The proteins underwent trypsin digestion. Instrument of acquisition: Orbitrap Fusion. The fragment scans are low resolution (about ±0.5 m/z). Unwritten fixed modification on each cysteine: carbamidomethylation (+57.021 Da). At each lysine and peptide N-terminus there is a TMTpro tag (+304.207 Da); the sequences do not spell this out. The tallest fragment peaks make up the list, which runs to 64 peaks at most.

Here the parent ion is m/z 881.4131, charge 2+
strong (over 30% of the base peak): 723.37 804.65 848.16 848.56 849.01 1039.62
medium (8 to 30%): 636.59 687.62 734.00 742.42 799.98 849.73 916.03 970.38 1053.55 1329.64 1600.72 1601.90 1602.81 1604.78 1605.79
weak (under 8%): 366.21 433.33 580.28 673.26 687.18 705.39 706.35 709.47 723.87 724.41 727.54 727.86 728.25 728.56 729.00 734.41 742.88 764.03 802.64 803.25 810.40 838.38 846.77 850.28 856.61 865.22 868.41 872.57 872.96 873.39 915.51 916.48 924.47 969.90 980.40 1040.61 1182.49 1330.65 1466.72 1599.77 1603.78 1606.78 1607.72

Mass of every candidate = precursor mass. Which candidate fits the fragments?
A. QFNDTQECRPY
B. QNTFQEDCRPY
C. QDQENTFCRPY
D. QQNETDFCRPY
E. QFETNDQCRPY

Answer: E

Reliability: 99%
Marked peaks: 723.37 (y5), 1039.62 (b6), 742.42 (b9^2), 1329.64 (y10), 1053.55 (y8), 1330.65 (y10 iso1), 580.28 (b2), 1040.61 (b6 iso1), 433.33 (b1), 709.47 (b3), 1182.49 (y9), 705.39 (y5-H2O), 872.57 (parent-H2O^2), 1466.72 (b9-NH3), 838.38 (y6), 810.40 (b4), 924.47 (b5)